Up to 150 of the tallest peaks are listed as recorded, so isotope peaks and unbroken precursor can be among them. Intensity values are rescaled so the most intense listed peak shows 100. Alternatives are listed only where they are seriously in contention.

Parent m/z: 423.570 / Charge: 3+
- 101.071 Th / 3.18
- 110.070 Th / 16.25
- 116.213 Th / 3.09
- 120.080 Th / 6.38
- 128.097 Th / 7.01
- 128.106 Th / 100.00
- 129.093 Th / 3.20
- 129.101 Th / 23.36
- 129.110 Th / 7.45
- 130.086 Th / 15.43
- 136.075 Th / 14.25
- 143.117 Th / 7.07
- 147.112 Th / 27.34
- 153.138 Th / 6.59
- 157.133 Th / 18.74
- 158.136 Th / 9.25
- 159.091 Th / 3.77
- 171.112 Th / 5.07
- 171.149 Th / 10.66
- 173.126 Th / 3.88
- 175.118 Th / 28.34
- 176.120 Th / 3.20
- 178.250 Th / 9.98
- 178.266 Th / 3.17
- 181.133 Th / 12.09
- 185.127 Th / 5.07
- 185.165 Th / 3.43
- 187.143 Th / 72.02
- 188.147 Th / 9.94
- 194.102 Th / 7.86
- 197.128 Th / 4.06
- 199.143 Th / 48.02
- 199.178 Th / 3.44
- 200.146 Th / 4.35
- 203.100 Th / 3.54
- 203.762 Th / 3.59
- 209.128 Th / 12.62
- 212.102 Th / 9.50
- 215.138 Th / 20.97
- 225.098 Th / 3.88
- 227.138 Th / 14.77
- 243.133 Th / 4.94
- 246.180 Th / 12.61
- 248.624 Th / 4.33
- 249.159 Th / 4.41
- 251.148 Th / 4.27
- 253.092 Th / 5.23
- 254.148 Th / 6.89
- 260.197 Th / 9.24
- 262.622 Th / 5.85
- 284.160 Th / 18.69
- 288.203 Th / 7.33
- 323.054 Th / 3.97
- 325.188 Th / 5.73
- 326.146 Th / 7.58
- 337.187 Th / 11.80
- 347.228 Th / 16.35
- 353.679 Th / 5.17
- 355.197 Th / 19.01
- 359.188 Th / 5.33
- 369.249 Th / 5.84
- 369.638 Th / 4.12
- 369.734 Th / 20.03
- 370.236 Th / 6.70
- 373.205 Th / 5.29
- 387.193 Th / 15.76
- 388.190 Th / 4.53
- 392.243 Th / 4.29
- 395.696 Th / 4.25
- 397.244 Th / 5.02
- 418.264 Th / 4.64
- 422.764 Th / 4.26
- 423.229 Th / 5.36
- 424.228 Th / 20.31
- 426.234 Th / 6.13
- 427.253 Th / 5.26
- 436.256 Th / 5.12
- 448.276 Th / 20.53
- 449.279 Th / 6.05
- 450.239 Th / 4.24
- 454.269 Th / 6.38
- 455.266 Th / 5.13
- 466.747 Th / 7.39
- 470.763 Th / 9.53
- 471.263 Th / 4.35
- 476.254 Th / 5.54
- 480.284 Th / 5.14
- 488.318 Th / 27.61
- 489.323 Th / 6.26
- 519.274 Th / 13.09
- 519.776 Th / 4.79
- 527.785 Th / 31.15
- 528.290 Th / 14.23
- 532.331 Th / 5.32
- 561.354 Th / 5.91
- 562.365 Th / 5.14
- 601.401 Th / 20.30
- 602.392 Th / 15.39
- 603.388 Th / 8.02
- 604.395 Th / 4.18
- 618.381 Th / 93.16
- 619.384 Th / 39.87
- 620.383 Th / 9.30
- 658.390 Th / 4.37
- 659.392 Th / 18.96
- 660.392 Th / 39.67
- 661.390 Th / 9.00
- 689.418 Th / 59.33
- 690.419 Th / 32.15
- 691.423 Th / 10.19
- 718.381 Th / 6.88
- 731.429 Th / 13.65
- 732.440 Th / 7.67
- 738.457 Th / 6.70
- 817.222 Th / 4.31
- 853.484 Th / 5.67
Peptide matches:
- TINSDHLSLIR, 0.99
Modifications: none; Chemical formula: C54H93N17O18; Calculated monoisotopic mass: 1267.6884 Da; Intensity explained: 23%; Bond coverage: 8 of 10; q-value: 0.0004; Order not fixed by the main ion series: T1-I2, S8-L9
Fragment ions: 187.143 is a2; 527.785 is y9++; 175.118 is y1; 488.318 is y4; 215.138 is b2; 601.401 is y5; 369.734 is y6++; 110.070 is H immonium; 528.290 is y9++ M+1; 519.274 is y9-NH3++; 188.147 is a2 M+1; 470.763 is y8++; 288.203 is y2; 370.236 is y6++ M+1; 738.457 is y6; 489.323 is y4 M+1; 853.484 is y7; 519.776 is y9-NH3++ M+1; 471.263 is y8++ M+1; 197.128 is b2-H2O; 176.120 is y1 M+1

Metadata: The sample: organism: Saccharomyces cerevisiae. The digest was prepared with trypsin. Precursors were fragmented using HCD.